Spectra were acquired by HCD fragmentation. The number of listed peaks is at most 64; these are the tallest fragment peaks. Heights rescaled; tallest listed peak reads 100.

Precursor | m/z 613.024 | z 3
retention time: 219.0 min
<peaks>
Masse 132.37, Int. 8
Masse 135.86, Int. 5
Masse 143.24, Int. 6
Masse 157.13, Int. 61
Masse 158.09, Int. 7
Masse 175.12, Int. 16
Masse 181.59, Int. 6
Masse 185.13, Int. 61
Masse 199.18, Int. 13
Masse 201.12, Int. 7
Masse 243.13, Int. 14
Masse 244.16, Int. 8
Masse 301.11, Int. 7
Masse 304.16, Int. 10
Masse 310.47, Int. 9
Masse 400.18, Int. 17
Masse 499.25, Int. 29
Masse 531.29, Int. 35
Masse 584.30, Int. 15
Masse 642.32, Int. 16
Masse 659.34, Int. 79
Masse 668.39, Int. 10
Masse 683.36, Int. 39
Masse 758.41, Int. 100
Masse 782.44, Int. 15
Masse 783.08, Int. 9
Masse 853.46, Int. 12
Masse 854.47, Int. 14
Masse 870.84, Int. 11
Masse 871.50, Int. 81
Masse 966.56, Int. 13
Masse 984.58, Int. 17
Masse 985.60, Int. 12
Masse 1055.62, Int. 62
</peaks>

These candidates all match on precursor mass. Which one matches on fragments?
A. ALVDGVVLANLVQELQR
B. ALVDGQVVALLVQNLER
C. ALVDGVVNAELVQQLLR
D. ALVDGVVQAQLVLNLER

Choice B (ALVDGQVVALLVQNLER). How many b and y ions match? 2 for A, 13 for B, 2 for C and 7 for D.

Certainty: very high
Explained peaks: {"a2": 157.13, "y1-NH3": 158.09, "y1": 175.12, "b2": 185.13, "int. LE": 243.13, "int. DGQ": 301.11, "y2": 304.16, "int. VDGQ": 400.18, "y4": 531.29, "b6": 584.30, "y5-NH3": 642.32, "y5": 659.34, "b7": 683.36, "y6": 758.41, "b8": 782.44, "y7-NH3": 854.47, "y7": 871.50, "b10": 966.56, "y8": 984.58, "y9": 1055.62}